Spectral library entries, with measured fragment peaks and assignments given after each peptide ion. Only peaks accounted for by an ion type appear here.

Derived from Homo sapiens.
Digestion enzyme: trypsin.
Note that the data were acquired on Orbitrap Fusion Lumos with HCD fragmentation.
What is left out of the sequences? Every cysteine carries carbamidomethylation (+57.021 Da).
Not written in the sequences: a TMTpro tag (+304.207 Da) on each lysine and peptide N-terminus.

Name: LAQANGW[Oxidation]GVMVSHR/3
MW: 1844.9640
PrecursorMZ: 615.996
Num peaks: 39
172.072 5 int. NG
175.119 44 y1
186.087 5 int. AN
200.103 7 int. AQ
225.098 5 int. SH
243.109 4 int. ANG
260.103 7 int. GW[Oxidation]
295.152 5 y2-NH3
305.215 6 whole tag
312.178 13 y2
382.183 9 y3-NH3
390.304 11 a1
399.210 47 y3
418.299 68 b1
485.240 48 y8-H2O(2+)
489.336 88 b2
498.278 40 y4
513.751 5 y9-H2O(2+)
589.400 10 a3
612.292 5 y5-NH3
629.319 98 y5
660.437 5 a4
671.406 5 b4-NH3
688.431 45 b4
728.387 39 y6
768.382 8 y7-NH3
785.408 100 y7
802.474 30 b5
859.495 36 b6
969.471 29 y8-H2O
987.482 20 y8
1026.492 17 y9-H2O
1044.503 34 y9
1101.564 8 b8-NH3
1118.590 6 b8
1140.535 5 y10-H2O
1141.523 5 y10-NH3
1158.544 13 y10
1229.583 6 y11
Posterior probability: 90%